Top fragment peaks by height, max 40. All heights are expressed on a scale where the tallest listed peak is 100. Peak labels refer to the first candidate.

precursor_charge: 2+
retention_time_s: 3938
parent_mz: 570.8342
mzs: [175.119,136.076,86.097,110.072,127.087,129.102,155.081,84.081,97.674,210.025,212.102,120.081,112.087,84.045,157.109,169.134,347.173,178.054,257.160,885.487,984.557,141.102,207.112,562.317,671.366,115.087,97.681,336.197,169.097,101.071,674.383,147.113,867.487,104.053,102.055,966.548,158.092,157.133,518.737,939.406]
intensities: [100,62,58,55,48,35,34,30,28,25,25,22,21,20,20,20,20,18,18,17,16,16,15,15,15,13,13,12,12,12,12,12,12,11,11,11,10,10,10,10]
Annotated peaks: y1 = 175.119, y8 = 885.487, y9 = 984.557, b6 = 671.366, b8 = 867.487, b9 = 966.548, y1-H2O = 157.109, y1-NH3 = 158.092, y2-NH3 = 257.160, prec-NH3 2+ = 562.317, imm R-NH3 = 112.087
Interpretation: RVAGWTPVVR
Certainty: 0.99
Modified residues: none; Calculated monoisotopic mass: 1139.6564 Da; Error: -2.2 ppm; Backbone bonds with an ion: 5 of 9; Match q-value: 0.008; Source protein: GTP-binding protein-like protein (LtaPh_2602600, A0A640KJ98); Position in protein: 120-129; Observed mass: 1139.654 Da

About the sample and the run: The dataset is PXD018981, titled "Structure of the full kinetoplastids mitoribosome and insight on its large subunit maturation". Organisms in this study: Leishmania tarentolae and Trypanosoma cruzi cruzi. The peptides come from proteins digested with trypsin. MS instrument: Q Exactive | fragmentation: HCD.